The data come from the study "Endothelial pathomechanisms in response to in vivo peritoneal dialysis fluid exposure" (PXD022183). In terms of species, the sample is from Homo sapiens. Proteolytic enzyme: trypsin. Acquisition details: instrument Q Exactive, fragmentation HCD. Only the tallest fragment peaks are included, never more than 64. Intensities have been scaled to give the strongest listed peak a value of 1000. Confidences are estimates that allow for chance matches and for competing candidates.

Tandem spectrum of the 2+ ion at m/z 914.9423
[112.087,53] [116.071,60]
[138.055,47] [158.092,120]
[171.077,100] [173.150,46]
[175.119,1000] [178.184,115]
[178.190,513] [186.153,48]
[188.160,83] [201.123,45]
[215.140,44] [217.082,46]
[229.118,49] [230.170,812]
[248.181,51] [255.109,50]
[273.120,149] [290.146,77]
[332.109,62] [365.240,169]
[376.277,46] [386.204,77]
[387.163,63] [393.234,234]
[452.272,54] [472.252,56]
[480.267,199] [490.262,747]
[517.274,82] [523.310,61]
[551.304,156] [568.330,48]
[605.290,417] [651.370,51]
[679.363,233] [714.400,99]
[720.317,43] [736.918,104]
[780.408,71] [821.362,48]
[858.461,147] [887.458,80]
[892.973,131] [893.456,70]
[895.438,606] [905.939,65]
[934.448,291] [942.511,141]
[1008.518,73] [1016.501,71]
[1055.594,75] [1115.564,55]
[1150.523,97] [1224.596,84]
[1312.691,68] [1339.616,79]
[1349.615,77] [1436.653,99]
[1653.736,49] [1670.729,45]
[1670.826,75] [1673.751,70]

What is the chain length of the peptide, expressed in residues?
The peptide is 14 residues long.

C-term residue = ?
That is arginine (R).

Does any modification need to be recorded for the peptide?
Yes. To be listed: a TMT 6/10/11-plex tag on the N-terminus.

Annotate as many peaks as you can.
112.087 imm(R-NH3), 158.092 y1-NH3, 175.119 y1, 201.123 int SL, 215.140 int IT, 217.082 int TD, 229.118 int DI, 230.170 whole tag, 273.120 y2-NH3, 290.146 y2, 332.109 int TDD, 365.240 a1, 386.204 y3-NH3, 393.234 b1, 452.272 a2, 472.252 y4-H2O, 480.267 b2, 490.262 y4, 523.310 a3, 551.304 b3, 605.290 y5, 651.370 a4, 679.363 b4, 720.317 y6, 780.408 b5, 821.362 y7, 895.438 b6, 905.939 p-H2O(2+), 934.448 y8, 1008.518 b7, 1150.523 y10, 1224.596 b9, 1339.616 b10, 1349.615 y12, 1436.653 y13

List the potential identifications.
[TMT6plex]-YSAQTDITDDSLDR
Chance of being right: 99%